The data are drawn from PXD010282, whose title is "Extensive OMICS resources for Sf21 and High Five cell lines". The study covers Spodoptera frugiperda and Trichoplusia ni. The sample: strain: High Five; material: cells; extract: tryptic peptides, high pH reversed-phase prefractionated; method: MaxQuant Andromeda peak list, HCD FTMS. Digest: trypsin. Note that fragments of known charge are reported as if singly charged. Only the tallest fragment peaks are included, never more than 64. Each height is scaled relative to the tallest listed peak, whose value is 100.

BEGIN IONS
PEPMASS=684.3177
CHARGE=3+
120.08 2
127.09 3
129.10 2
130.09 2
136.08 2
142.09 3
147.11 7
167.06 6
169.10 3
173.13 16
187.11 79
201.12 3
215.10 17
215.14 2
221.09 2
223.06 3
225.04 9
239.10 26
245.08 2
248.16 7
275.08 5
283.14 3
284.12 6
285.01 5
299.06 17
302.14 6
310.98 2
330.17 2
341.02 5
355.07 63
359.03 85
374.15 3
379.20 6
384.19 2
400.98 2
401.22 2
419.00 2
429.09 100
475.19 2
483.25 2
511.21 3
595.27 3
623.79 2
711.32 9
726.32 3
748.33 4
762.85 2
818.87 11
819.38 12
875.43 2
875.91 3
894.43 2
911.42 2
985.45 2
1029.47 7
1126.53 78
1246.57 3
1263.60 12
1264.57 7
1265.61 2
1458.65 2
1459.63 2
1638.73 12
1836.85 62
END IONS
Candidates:
#1 DVSINC[+57.0215]VHPGFVMTDMTK (99%)
Mods: carbamidomethylation on C6; Calculated monoisotopic mass: 2049.9322 Da; Share of listed intensity explained: 44%; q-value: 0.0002; Measured neutral mass: 2049.931 Da
Peaks accounted for:
immonium F: 120.08
y1-H2O: 129.10
y1-NH3: 130.09
y1: 147.11
internal SI-CO: 173.13
a2: 187.11
internal SI: 201.12
b2: 215.10
y2: 248.16
internal NC[+57.0215]: 275.08
b3-H2O: 284.12
b3: 302.14
internal NC[+57.0215]V: 374.15
y3: 379.20
internal PGFV: 401.22
internal SINC[+57.0215]: 475.19
internal NC[+57.0215]VH: 511.21
y5: 595.27
y11-NH3++: 623.79
y6: 726.32
y14++: 818.87
y9: 1029.47
y10: 1126.53
y11-NH3: 1246.57
y16: 1836.85